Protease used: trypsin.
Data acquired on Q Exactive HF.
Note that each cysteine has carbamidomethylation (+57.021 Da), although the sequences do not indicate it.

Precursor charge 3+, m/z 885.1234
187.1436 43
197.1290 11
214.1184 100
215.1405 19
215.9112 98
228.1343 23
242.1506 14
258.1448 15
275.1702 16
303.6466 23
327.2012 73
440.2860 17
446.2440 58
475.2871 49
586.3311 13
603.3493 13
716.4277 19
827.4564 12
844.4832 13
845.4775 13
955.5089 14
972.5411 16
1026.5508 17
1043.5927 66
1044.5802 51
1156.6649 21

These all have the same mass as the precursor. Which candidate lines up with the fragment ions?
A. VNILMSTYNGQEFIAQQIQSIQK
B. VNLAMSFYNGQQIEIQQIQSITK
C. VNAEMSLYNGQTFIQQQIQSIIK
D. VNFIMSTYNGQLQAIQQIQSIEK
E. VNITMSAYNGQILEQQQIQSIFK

Chosen: A (VNILMSTYNGQEFIAQQIQSIQK). b and y ions matched in the spectrum: 11 for A, 2 for B, 2 for C, 2 for D and 2 for E.

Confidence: 99%
Peak identities:
b2 214.12
int NI 228.13
int QI 242.15
y2-NH3 258.14
y2 275.17
b3 327.20
b4 440.29
y4 475.29
y5 603.35
y6 716.43
y7-NH3 827.46
y7 844.48
y8-NH3 955.51
y8 972.54
y9-NH3 1026.55
y9 1043.59
y10 1156.66